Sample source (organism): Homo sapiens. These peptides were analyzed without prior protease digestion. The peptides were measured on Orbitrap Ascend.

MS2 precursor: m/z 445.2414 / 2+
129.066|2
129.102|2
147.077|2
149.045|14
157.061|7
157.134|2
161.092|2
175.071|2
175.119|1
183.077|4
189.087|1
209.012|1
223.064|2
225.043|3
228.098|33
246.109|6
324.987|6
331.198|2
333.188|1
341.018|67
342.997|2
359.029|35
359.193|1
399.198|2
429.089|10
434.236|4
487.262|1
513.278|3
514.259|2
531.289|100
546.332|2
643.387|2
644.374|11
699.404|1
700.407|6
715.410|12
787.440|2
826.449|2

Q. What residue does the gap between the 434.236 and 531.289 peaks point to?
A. With a residue mass of 97.053, proline (P) matches the gap of 97.053.

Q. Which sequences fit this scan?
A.
- SSALPTTGR, almost certain

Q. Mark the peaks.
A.
- y(5), 531.29
- b(3)-H2O, 228.10
- y(7), 715.41
- y(6), 644.37
- b(2)-H2O, 157.06
- b(3), 246.11
- y(4), 434.24
- y(5)-H2O, 513.28
- a(4), 331.20
- y(5)-NH3, 514.26
- a(2), 147.08
- b(2), 175.07
- b(4), 359.19
- y(1), 175.12
- y(3), 333.19